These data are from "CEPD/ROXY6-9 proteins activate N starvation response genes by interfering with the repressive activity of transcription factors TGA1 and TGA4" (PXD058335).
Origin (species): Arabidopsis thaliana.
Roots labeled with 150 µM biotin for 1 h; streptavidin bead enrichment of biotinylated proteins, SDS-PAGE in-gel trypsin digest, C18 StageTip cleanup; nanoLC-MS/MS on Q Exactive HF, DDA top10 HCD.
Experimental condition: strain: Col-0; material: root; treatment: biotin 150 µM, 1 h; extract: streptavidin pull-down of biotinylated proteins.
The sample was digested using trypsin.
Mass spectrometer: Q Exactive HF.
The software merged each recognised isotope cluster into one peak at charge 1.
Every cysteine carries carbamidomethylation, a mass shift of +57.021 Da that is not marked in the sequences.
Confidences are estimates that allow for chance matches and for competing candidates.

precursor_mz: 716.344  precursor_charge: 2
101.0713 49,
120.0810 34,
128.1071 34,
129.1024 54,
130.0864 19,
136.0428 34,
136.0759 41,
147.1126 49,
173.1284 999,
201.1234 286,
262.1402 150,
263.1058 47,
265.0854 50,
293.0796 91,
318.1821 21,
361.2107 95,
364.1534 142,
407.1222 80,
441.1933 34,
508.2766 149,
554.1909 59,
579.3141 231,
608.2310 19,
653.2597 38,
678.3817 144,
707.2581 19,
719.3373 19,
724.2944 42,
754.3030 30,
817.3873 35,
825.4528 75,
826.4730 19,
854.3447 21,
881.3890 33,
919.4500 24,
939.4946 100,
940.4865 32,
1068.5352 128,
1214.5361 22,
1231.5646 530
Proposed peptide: TVM[Dioxidation]ENFVAFVDK
Confidence: 0.90
Chemical formula: C64H98N14O21S | Matched intensity: 88% | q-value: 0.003 | Protein match: Albumin (ALB, P02769) | Position in protein: 569-580 | Taxon: Bos taurus | Neutral mass: 1430.673 Da | Order not shown by the fragments: T1-V2
Ions assigned:
101.0713 49 "?",
120.0810 34 "imm. F",
128.1071 34 "?",
129.1024 54 "y1-18",
130.0864 19 "y1-17",
136.0428 34 "?",
136.0759 41 "?",
147.1126 49 "y1",
173.1284 999 "a2",
201.1234 286 "b2",
262.1402 150 "y2",
263.1058 47 "VM[Dioxidation] internal",
265.0854 50 "M[Dioxidation]E-28 internal",
293.0796 91 "M[Dioxidation]E internal",
318.1821 21 "FVA internal",
361.2107 95 "y3",
364.1534 142 "b3",
407.1222 80 "M[Dioxidation]EN internal",
441.1933 34 "?",
508.2766 149 "y4",
554.1909 59 "M[Dioxidation]ENF internal",
579.3141 231 "y5",
608.2310 19 "?",
653.2597 38 "?",
678.3817 144 "y6",
707.2581 19 "?",
719.3373 19 "?",
724.2944 42 "?",
754.3030 30 "b6",
817.3873 35 "?",
825.4528 75 "y7",
826.4730 19 "?",
854.3447 21 "?",
881.3890 33 "?",
919.4500 24 "?",
939.4946 100 "y8",
940.4865 32 "?",
1068.5352 128 "y9",
1214.5361 22 "y10-17",
1231.5646 530 "y10"